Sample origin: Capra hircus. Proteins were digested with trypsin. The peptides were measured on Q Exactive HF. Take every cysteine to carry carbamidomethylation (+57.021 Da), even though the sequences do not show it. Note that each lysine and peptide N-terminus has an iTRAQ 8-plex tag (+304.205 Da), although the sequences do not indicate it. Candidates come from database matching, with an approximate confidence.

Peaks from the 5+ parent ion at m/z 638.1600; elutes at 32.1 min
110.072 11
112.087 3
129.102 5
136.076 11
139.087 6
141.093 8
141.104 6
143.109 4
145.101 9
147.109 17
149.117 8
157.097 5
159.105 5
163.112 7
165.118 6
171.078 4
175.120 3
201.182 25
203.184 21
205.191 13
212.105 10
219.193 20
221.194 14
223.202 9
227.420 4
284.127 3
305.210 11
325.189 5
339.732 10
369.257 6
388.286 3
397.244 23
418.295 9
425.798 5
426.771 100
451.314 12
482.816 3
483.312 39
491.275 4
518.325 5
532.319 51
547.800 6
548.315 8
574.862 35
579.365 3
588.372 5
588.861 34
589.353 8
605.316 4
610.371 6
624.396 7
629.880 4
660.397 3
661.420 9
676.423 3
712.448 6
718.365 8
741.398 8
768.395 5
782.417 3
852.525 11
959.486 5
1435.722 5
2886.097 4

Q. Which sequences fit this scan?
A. IKDPDAAKPEDWDDRAK
Match probability: 99%

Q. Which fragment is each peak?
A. 112.09 is Imm-R-NH3 | 284.13 is internal PDA | 305.21 is cleaved tag | 339.73 is y3^2 | 397.24 is y4^2 | 418.30 is b1 | 425.80 is b2^2 | 451.31 is y1 | 483.31 is b3^2 | 547.80 is y6^2 | 589.35 is b5^2 | 605.32 is y7^2 | 660.40 is b7^2 | 661.42 is y3-NH3 | 718.37 is y9^2 | 741.40 is y14^3 | 1435.72 is y9

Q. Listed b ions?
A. b1, b2, b3, b5 and b7.

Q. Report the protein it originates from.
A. Calreticulin (CALR, A0A452FTJ0), residues 208 to 224 (shared; other genes: 1).